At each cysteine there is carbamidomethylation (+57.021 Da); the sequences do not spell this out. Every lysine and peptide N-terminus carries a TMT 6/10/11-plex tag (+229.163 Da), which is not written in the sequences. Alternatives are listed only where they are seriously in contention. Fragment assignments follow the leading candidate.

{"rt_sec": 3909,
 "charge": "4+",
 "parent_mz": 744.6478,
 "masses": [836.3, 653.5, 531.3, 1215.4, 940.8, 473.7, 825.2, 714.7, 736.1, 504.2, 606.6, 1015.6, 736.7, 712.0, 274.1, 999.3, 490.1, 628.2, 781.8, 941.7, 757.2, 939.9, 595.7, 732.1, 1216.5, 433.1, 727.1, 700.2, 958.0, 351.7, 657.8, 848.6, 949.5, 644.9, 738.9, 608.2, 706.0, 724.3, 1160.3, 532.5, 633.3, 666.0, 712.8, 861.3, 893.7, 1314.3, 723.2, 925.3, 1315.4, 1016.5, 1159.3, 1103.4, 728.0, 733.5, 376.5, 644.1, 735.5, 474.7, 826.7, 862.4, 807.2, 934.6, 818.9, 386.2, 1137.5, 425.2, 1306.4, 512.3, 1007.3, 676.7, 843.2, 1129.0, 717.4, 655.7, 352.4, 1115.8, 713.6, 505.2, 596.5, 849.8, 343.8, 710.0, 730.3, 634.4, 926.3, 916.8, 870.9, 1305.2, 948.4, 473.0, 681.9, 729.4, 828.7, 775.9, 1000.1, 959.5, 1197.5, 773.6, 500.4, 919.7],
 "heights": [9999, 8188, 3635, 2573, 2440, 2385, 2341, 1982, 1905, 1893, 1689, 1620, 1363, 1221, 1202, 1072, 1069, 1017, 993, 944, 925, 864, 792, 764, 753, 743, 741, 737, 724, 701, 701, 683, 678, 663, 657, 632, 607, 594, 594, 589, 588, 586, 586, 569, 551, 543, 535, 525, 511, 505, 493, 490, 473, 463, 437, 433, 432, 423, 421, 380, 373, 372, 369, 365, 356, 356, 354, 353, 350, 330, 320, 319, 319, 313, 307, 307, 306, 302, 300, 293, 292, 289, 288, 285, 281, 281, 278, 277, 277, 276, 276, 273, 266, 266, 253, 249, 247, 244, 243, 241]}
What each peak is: y3 +AGK at 504.2, y12^2 at 836.3, y15^2 +DEN(deam) at 1015.6, b4^2 at 473.7, b5^2 +D at 531.3, b7^2 +EN(deam) at 653.5, b10^3 +GPK at 606.6, b15^3 at 781.8, b16^3 +E at 825.2, y3 iso1 at 505.2
Top hit: KDEDDEN(deam)GPKPNSDLEAGK (confidence 0.95)
Calculated monoisotopic mass: 2974.5543 Da
Error: +2.6 ppm
Matched intensity: 39%
Precursor neutral mass: 2974.562 Da

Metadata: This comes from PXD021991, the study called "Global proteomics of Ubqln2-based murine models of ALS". Species in the dataset: Homo sapiens and Mus musculus. Conditions of this sample: material: hippocampus; tmt channels: Ubqln2 knockout and wild type littermates mixed; method: TMT10-plex SPS-MS3, Orbitrap Fusion; fraction: 7. Proteins were subjected to digestion with trypsin. Fragmentation by CID. Low-resolution MS/MS; allow 0.5 m/z on fragment masses.